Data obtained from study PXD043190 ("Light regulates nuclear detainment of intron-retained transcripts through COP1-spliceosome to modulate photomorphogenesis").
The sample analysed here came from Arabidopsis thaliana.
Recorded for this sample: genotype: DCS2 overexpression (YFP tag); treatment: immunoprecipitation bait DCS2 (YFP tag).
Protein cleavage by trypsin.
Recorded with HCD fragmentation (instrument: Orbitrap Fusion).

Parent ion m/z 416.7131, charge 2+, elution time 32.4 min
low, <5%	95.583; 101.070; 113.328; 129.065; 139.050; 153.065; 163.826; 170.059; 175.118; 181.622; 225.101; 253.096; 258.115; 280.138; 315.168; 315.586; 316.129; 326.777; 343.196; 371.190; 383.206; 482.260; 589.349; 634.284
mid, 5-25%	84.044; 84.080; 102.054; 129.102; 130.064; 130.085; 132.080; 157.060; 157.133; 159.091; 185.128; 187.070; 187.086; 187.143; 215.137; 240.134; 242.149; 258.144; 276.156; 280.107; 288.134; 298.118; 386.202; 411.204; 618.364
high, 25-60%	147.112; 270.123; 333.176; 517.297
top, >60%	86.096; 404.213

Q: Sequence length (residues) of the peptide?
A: 7 residues.

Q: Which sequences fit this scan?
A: EWLAGEK 99%

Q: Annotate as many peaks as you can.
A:
84.044,imm E-18
84.080,imm K-17
86.096,imm L/I
101.070,internal-AG-28
102.054,a1
129.065,internal-AG
129.102,y1-18
130.085,y1-17
147.112,y1
157.133,internal-LA-28
159.091,imm W
185.128,internal-LA
187.070,internal-GE
242.149,internal-LAG
258.144,y2-18
276.156,y2
288.134,a2
298.118,b2-18
315.168,y3-18
316.129,b2
333.176,y3
371.190,internal-LAGE
386.202,y4-18
404.213,y4
411.204,b3-18
517.297,y5

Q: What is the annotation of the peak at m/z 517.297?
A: The annotation at m/z 517.297 is y5, which stands for the last 5 residues (LAGEK), charge 1+.

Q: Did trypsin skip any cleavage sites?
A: Missed cleavages: none.

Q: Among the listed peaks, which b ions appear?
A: b2.

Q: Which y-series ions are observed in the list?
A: y1, y2, y3, y4 and y5.